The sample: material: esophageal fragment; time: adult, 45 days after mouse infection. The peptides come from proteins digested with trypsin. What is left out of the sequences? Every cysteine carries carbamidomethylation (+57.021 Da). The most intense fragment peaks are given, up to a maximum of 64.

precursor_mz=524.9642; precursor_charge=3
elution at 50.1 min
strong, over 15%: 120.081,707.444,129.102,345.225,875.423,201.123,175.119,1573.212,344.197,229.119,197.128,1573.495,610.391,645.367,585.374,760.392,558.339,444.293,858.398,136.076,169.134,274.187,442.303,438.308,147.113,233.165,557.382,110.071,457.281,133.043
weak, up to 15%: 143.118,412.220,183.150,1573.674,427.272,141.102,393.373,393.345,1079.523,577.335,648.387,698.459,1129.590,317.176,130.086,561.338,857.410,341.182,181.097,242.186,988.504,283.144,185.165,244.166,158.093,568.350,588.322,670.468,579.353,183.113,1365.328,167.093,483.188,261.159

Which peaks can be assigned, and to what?
y_1 = 175.119, y_2 = 274.187, y_3 = 345.225, y_4 = 444.293, y_5 = 558.339, y_6 = 645.367, y_7 = 760.392, y_8 = 875.423, y_9 = 988.504, y_11^3+ = 412.220, b_2 = 242.186, b_4 = 438.308, b_5 = 585.374, b_6 = 698.459, b_10 = 1129.590, y_1-NH3 = 158.093, y_8-H2O = 857.410, y_8-NH3 = 858.398, b_5-NH3 = 568.350, a_5 = 557.382, a_6 = 670.468, int(PVF) = 344.197, int(LPVF) = 457.281, imm F = 120.081

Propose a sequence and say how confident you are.
* KLPVFIDDSNVAVR, 99%